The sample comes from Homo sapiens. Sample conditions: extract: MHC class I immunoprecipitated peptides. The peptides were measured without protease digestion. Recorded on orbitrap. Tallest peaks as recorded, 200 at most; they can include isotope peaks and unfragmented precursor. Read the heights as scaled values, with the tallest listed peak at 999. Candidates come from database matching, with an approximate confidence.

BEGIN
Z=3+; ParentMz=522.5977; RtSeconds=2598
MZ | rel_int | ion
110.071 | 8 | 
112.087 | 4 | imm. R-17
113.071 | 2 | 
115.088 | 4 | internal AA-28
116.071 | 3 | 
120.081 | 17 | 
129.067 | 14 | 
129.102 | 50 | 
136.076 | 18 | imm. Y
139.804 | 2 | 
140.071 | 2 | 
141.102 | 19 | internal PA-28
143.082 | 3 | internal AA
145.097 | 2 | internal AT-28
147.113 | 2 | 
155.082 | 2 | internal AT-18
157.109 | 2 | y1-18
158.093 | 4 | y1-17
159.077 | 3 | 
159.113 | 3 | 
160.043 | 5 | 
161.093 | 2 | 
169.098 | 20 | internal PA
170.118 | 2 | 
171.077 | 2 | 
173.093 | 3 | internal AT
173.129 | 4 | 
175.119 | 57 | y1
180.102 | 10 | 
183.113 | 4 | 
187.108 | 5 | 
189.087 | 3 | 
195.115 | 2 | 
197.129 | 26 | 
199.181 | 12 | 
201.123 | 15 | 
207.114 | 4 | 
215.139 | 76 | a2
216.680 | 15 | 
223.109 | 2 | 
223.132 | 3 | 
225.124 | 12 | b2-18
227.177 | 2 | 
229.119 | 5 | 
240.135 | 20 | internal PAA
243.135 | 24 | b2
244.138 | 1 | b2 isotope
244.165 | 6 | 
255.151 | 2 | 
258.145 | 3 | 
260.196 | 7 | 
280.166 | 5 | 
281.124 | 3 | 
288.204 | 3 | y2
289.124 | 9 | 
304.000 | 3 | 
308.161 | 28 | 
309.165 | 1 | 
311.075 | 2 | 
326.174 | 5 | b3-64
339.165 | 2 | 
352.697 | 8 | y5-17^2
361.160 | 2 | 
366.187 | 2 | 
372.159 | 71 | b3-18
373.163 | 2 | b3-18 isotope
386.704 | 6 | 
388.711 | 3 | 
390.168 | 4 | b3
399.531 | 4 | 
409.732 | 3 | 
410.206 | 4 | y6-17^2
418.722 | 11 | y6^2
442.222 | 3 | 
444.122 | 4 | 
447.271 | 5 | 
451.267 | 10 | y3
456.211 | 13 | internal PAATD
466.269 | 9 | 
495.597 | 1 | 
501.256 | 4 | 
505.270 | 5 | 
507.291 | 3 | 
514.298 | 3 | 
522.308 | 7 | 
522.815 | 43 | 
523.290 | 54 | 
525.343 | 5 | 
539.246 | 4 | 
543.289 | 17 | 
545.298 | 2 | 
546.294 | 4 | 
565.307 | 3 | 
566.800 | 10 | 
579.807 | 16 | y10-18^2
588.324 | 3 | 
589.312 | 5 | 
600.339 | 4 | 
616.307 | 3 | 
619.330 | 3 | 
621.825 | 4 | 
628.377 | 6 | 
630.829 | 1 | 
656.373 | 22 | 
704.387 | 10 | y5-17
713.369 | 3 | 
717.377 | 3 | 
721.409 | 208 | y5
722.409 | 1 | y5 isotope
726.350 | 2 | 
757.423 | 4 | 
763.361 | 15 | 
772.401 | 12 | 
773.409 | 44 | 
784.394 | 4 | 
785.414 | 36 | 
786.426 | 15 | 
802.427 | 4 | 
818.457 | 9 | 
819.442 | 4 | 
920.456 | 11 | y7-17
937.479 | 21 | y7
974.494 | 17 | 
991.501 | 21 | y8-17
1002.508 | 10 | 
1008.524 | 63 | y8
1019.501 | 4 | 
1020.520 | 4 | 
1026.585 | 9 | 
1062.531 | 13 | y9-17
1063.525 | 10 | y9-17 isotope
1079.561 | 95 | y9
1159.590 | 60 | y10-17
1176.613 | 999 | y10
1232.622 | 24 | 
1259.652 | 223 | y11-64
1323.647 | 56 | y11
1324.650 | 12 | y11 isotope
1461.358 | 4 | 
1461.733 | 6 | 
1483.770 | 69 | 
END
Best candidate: EIM[Oxidation]PAATDNRYIR [0.99]
Precursor error: +2.9 ppm
Share of listed intensity explained: 72%
Cleavages seen: 10 of 12
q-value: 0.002
Taxon: Homo sapiens
Order taken from the database: E1-I2, N9-R10